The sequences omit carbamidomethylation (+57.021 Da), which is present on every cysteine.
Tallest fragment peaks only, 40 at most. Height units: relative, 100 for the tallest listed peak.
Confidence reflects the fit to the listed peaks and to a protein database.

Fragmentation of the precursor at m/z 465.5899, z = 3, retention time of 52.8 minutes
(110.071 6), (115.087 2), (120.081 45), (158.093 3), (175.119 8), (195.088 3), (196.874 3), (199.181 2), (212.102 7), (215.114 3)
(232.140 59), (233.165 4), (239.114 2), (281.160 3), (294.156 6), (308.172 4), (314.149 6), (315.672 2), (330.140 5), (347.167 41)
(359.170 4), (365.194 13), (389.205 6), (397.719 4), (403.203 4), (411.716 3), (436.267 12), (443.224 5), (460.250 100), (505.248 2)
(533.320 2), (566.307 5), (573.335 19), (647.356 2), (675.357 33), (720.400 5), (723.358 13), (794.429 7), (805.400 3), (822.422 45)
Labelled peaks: y1 +R (175.119); y2 +G (232.140); y3 +N[+0.9840] (347.167); y4 +I (460.250); y5 +I (573.335); y6 +F (720.400); b3 +GIH (308.172); b4 +G (365.194); b6^2+ +VP (281.160); b7 +N (675.357); b8 +F (822.422); b8^2+ (411.716); y1-NH3 (158.093); y2-NH3 (215.114); y3-NH3 (330.140); y4-NH3 (443.224); b8-NH3 (805.400); b8-NH3^2+ (403.203); a8 (794.429); HG internal (195.088); PN internal (212.102); HGV internal (294.156); PNF internal (359.170); immonium H (110.071); immonium F (120.081)
Shortlist:
1. GIHGVPNFIIN[+0.9840]GR, near certain
PTMs: deamidation on N11 | Elemental formula: C63H99N19O17 | Intensity explained: 86% | Bond coverage: 9 of 12 | Protein match: DSBA-like thioredoxin domain-containing protein (SMACR_03660, A0A8S8ZWD3) | Organism: Sordaria macrospora | Stretches of unproven order: G1-H3, V5-P6

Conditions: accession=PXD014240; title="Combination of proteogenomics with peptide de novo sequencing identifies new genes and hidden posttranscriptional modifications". Sample: Sordaria macrospora. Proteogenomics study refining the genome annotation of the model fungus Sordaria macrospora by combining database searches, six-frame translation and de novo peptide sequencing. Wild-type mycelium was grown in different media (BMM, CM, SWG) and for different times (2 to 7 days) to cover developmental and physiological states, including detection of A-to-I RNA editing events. Conditions of this sample: strain: R19027 (wild type); genotype: wild type; genome: PRJNA391581; material: mycelium; time: 7 days; medium: BMM liquid medium; method: trypsin digestion, pH 8. The digesting enzyme was trypsin.